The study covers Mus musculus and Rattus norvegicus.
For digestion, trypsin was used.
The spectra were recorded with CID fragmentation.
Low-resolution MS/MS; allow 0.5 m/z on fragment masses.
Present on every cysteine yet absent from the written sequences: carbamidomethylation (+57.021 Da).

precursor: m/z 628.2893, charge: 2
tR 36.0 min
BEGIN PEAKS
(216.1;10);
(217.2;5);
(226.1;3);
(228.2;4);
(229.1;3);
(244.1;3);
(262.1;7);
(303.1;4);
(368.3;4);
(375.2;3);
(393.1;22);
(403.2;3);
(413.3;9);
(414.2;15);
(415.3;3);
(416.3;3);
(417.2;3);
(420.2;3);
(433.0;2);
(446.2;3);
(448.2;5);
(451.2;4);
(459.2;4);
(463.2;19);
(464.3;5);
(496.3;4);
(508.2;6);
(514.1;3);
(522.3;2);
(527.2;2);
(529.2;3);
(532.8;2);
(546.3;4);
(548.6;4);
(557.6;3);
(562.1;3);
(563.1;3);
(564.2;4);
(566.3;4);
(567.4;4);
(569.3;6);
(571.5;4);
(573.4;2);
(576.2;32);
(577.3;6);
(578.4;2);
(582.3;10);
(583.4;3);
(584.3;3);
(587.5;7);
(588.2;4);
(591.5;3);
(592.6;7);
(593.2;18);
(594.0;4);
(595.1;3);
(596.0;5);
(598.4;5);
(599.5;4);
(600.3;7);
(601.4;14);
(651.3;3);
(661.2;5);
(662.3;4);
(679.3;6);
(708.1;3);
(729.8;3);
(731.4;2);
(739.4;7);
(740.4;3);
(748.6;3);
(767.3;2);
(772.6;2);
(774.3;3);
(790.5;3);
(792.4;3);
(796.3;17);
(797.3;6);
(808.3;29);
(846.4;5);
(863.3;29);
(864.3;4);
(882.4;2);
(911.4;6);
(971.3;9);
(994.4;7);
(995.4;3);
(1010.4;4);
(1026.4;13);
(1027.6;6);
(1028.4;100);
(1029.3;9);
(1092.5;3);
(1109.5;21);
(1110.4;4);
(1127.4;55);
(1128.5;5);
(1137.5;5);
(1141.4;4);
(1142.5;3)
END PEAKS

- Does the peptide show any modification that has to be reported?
  No.

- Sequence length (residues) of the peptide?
  A total of 10 residues.

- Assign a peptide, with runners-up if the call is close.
  KVGYWNDMDK
Estimated probability: 99%

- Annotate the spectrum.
  228.2 b2
244.1 y2-18
262.1 y2
393.1 y3
420.2 a4
448.2 b4
508.2 y4
731.4 b6-17
808.3 y6
846.4 b7-17
863.3 b7
864.3 b7 M+1
971.3 y7
994.4 b8
995.4 b8 M+1
1010.4 y8-18
1028.4 y8
1029.3 y8 M+1
1092.5 b9-17
1109.5 b9
1127.4 y9
1128.5 y9 M+1

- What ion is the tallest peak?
  Peak m/z 1028.4 -> y8: the last 8 residues (GYWNDMDK), charge 1+.

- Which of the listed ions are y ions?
  y2, y3, y4, y6, y7, y8 and y9.

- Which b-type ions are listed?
  b2, b4, b7, b8 and b9.